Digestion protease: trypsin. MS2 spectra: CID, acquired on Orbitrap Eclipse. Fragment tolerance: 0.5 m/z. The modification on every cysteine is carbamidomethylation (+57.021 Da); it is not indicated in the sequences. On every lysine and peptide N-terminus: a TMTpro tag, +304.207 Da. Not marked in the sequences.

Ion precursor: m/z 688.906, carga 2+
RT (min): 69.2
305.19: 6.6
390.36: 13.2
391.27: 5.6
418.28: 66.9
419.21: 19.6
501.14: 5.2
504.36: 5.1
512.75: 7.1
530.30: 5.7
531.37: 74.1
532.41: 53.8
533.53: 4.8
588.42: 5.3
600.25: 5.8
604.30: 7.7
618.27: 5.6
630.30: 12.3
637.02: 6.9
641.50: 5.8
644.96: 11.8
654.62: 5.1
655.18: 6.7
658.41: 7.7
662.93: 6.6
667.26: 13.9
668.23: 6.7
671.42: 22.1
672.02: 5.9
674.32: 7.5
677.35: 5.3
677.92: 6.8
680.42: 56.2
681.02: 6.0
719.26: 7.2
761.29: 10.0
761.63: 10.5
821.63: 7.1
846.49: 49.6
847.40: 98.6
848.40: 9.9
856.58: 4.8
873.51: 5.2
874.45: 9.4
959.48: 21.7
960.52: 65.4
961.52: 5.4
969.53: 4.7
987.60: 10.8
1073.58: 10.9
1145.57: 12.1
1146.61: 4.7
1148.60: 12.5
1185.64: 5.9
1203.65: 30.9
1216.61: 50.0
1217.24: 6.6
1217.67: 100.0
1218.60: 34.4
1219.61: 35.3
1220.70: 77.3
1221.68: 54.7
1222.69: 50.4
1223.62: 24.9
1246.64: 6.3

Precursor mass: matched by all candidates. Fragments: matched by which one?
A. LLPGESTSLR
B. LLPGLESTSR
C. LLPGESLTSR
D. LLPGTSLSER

D: LLPGTSLSER. Series b and y, matched ions: 4 for A, 4 for B, 4 for C and 8 for D.

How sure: confident
Matched peaks: a1 390.36; b1 418.28; b1 M+1 419.21; y4 504.36; b2 531.37; b4-H2O 667.26; b4-H2O M+1 668.23; y6-H2O 674.32; y8 846.49; b6 873.51; y9 959.48; b8 1073.58